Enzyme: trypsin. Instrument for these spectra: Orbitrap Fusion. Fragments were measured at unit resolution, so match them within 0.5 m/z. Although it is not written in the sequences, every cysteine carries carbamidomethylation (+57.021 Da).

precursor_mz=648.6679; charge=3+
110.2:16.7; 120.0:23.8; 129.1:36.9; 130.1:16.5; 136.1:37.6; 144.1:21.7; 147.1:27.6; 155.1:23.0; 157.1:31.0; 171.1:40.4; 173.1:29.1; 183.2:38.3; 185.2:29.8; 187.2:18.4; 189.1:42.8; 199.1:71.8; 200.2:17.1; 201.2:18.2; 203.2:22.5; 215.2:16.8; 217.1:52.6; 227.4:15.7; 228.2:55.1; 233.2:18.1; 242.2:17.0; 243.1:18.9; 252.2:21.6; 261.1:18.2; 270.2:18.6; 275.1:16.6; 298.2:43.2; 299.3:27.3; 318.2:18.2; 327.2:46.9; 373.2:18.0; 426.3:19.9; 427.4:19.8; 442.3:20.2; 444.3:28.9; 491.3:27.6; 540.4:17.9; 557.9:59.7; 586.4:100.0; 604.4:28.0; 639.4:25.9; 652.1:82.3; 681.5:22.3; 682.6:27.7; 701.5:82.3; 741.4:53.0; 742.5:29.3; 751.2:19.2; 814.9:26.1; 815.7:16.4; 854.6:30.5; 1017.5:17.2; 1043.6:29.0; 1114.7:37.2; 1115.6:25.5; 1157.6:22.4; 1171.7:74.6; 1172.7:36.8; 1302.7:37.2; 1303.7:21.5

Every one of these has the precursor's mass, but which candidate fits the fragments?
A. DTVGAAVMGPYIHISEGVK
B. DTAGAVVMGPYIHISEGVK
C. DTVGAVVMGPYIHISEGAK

C, that is, DTVGAVVMGPYIHISEGAK. A count of matched b and y ions gives 6 for A, 2 for B and 20 for C.

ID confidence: very strong
Fragment annotation: y1 (147.1) | y3 (275.1) | y5 (491.3) | y6 (604.4) | y7 (741.4) | y8 (854.6) | y9 (1017.5) | y10 (1114.7) | y10^2+ (557.9) | y11 (1171.7) | y11^2+ (586.4) | y12 (1302.7) | y12^2+ (652.1) | y13^2+ (701.5) | y14^2+ (751.2) | y16^2+ (814.9) | b2 (217.1) | b4 (373.2) | b4^2+ (187.2) | b5 (444.3) | y1-H2O (129.1) | y2-NH3 (201.2) | b2-H2O (199.1) | b3-H2O (298.2) | b5-H2O (426.3) | a2 (189.1) | Imm-Y (136.1) | y7 isotope (742.5) | y10 isotope (1115.6) | y11 isotope (1172.7) | y12 isotope (1303.7)